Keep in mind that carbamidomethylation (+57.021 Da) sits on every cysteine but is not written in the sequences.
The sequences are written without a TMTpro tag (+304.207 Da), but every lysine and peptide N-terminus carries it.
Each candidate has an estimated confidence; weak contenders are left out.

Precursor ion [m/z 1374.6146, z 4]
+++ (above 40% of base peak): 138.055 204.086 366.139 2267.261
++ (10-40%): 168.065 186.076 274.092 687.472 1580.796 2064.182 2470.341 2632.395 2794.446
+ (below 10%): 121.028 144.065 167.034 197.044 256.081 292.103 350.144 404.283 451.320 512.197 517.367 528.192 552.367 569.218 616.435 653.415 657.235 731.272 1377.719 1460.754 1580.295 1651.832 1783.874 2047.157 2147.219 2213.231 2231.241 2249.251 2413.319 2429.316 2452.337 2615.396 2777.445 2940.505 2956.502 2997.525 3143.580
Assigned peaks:
451.320  y1 +K
552.367  y2 +T
653.415  y3 +T
1377.719  y10
404.283  b1 +V
517.367  b2 +L
616.435  b3 +V
687.472  b4 +A
138.055  ox HexNAc fragment
144.065  ox HexNAc fragment
168.065  ox HexNAc-2H2O
186.076  ox HexNAc-H2O
204.086  ox HexNAc
274.092  ox NeuAc-H2O
292.103  ox NeuAc
366.139  ox HexHexNAc
512.197  ox HexHexNAcFuc
528.192  ox Hex2HexNAc
657.235  ox HexHexNAcNeuAc
2064.182  Y0
2267.261  Y1
2413.319  Y1+Fuc
2470.341  Y2
2632.395  Y3
2794.446  Y4
2956.502  Y5
Peptide call: VLVAPPSEEANTTK plus an N-glycan near 3430 Da; its composition is open, taking the precursor as the M+1 isotope peak
Match probability: 0.90

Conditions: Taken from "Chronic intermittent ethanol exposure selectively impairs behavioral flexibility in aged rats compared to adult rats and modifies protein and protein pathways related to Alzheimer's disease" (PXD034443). This one is from Rattus norvegicus. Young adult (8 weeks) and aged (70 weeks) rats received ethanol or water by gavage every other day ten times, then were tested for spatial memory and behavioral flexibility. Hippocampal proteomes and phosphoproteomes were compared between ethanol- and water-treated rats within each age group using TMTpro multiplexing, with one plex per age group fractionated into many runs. The sample: material: hippocampus; time: young adult (8 weeks old at start); tmt mix: ethanol gavage and water gavage rats; fraction: 23. Cleaved with trypsin. These spectra were measured on Q Exactive HF.